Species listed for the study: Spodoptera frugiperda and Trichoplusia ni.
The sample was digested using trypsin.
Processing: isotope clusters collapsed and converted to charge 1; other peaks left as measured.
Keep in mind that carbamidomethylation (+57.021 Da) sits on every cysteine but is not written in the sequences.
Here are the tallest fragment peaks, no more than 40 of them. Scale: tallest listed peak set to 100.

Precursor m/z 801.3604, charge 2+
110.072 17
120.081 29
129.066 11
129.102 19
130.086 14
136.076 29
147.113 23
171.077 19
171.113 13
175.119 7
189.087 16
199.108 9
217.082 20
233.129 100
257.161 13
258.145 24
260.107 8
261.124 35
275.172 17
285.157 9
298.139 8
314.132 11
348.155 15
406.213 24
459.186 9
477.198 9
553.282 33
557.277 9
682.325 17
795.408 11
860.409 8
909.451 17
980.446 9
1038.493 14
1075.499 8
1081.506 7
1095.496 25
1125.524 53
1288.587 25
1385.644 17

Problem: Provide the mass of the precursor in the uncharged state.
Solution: (m/z − 1.00728) × 2 = 1600.706 Da.

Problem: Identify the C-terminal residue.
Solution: Lysine [K].

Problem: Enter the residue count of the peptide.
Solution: Residue count: 13.

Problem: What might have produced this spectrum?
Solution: TDPYSENLEFMQK - almost certain, 99%

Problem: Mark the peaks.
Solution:
- 233.13: int. PY-CO
- 1125.52: y9
- 261.12: int. PY
- 553.28: y4
- 136.08: immonium Y
- 120.08: immonium F
- 1288.59: y10
- 258.15: y2-NH3
- 406.21: y3
- 147.11: y1
- 217.08: b2
- 129.10: y1-H2O
- 682.33: y5
- 1385.64: y11
- 909.45: y7
- 275.17: y2
- 189.09: a2
- 348.16: int. PYS
- 130.09: y1-NH3
- 1038.49: y8
- 257.16: y2-H2O
- 795.41: y6
- 314.13: b3
- 477.20: b4
- 459.19: b4-H2O
- 260.11: int. MQ

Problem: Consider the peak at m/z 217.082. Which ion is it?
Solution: The ion b2 accounts for m/z 217.082: the first 2 residues (TD), charge 1+.